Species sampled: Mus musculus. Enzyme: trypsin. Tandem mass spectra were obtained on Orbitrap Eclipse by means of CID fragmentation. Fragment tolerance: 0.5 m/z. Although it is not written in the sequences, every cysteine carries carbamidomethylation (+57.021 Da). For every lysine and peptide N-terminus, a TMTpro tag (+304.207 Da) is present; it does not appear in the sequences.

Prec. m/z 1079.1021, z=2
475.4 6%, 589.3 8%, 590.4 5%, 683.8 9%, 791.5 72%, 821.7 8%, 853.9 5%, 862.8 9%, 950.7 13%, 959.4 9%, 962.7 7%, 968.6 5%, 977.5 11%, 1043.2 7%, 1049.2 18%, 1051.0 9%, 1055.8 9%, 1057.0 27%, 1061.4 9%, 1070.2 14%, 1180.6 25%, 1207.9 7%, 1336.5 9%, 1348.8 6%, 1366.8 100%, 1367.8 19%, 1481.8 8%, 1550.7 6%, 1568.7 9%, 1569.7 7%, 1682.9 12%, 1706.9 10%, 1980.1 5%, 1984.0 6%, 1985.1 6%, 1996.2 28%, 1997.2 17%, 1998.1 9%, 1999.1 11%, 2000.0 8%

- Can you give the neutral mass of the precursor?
  2156.190 Da, obtained as 2 × (m/z − 1.00728).

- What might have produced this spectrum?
  #1 GLNSDSVTEETLRK, confident, 99%

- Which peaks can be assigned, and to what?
  b2 (475.4); y9^2 (683.8); b5 (791.5); y4 (821.7); b13^2 (853.9); y5 (950.7); b7-H2O (959.4); b7 (977.5); prec-H2O^2 (1070.2); y7 (1180.6); b9 (1207.9); b10 (1336.5); y9-H2O (1348.8); y9 (1366.8); y9+i (1367.8); y10 (1481.8); y11 (1568.7); y11+i (1569.7); y12 (1682.9); b13 (1706.9)

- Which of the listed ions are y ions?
  y4, y5, y7, y9, y10, y11 and y12.